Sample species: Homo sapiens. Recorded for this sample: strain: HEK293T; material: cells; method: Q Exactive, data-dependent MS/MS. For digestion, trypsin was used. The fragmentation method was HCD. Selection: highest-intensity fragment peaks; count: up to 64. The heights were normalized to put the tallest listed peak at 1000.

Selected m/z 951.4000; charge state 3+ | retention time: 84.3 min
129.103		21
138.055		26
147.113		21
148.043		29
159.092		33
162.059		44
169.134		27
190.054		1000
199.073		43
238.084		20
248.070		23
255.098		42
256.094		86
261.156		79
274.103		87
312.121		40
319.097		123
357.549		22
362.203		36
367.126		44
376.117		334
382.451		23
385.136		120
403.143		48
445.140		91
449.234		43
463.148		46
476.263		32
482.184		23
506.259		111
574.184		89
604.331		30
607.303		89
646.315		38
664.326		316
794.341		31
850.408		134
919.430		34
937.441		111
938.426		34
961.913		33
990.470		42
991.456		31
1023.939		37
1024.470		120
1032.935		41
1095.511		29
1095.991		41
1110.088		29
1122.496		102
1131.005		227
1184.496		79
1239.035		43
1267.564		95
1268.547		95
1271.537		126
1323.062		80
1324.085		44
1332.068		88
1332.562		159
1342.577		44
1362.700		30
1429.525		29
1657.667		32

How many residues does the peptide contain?
It contains 27 residues.

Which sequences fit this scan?
(ac)-M(ox)EGSEPVAAHQGEEASC(cam)SSWGTGSTNK
Match probability: 99%
Could also be: none found

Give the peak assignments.
147.113: y1
261.156: y2
362.203: y3
449.234: y4
506.259: y5
607.303: y6
664.326: y7
850.408: y8
937.441: y9
1024.470: y10
1184.496: y11
1271.537: y12
1342.577: y13
1657.667: y16
961.913: y18 2+
1032.935: y20 2+
1131.005: y22 2+
1239.035: y24 2+
1267.564: y25 2+
1332.068: y26 2+
190.054: b1
319.097: b2
376.117: b3
463.148: b4
129.103: y1-H2O
646.315: y7-H2O
919.430: y9-H2O
1023.939: y20-H2O 2+
1122.496: y22-NH3 2+
1323.062: y26-H2O 2+
255.098: b2-CH4SO
312.121: b3-CH4SO
445.140: b4-H2O
574.184: b5-H2O
162.059: a1
248.070: int SC(cam)
256.094: int EGS-H2O
274.103: int EGS
403.143: int EGSE
476.263: int PVAAH
159.092: Imm-W
1332.562: y26 2+ 13C

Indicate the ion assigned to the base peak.
m/z 190.054 is b1: the first residue (M), charge 1+.

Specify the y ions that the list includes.
y1, y2, y3, y4, y5, y6, y7, y8, y9, y10, y11, y12, y13, y16, y18, y20, y22, y24, y25 and y26.

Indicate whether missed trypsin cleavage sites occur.
None were missed.